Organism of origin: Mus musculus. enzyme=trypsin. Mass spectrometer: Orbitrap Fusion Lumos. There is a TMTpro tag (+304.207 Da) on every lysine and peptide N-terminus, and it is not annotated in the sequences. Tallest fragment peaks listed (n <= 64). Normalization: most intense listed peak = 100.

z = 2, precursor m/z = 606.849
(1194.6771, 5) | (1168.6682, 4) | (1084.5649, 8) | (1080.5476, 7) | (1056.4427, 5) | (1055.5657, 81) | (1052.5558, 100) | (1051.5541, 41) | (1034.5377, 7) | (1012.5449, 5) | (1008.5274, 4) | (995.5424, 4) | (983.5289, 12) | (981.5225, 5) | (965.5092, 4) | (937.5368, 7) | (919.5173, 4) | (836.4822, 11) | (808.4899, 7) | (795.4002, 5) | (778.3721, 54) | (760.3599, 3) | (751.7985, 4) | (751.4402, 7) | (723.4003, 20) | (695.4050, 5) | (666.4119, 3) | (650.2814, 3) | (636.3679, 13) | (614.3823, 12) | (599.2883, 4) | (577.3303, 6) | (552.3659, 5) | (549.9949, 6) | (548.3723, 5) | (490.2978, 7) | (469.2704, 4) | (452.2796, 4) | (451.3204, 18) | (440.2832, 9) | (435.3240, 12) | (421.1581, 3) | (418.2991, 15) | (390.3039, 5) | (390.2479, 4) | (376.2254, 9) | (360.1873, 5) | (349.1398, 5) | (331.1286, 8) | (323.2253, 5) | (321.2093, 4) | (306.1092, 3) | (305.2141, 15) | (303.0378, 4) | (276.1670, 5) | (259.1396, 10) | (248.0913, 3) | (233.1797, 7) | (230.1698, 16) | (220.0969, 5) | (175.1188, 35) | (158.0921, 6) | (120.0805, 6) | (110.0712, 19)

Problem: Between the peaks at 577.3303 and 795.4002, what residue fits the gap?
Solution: Peak-to-peak difference 218.0699; matches tryptophan (W) with dioxidation, residue mass 218.0691.

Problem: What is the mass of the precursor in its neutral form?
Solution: 1211.683 Da, i.e. (m/z − 1.00728) × 2.

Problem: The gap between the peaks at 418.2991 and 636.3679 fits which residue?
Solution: The separation is 218.0688, consistent with tryptophan (W) with dioxidation at residue mass 218.0691.

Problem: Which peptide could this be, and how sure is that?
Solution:
#1 LW[Dioxidation]SLTTR [very likely]

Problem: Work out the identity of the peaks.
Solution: 778.37: y6-NH3, 175.12: y1, 723.40: b3, 305.21: intact tag, 418.30: b1, 636.37: b2, 836.48: b4, 259.14: y2-NH3, 937.54: b5, 490.30: y4, 808.49: a4, 158.09: y1-NH3, 577.33: y5, 795.40: y6, 360.19: y3-NH3, 695.41: a3, 276.17: y2, 390.30: a1, 919.52: b5-H2O

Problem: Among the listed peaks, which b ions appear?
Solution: b1, b2, b3, b4 and b5.